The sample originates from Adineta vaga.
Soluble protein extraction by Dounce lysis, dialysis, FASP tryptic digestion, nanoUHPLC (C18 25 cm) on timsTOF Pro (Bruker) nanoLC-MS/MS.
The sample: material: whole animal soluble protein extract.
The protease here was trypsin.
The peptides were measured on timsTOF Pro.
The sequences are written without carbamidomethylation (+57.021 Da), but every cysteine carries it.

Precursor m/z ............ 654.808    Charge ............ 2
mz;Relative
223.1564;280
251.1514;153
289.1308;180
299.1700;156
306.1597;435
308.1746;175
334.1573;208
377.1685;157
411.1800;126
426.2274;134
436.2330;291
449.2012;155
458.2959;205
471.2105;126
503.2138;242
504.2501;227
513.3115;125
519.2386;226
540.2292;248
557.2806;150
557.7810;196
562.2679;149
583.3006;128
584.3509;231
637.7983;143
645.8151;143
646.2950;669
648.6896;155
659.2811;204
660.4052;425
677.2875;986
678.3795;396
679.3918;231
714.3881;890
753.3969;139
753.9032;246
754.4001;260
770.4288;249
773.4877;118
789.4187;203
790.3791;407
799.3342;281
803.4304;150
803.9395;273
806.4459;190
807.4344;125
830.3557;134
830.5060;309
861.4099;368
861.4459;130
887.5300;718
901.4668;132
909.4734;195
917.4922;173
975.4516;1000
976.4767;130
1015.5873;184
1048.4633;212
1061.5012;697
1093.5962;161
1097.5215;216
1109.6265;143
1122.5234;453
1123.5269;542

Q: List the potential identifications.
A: WFNAIHYDDK
P(correct): 99%
Lower-ranked matches: none in contention

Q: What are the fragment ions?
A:
377.1685	y_3
540.2292	y_4
677.2875	y_5
790.3791	y_6
861.4099	y_7
975.4516	y_8
1122.5234	y_9
334.1573	b_2
519.2386	b_4
659.2811	y_5-H2O
306.1597	a_2
646.2950	p-NH3 2+
299.1700	int. NAI
436.2330	int. NAIH
1123.5269	y_9 13C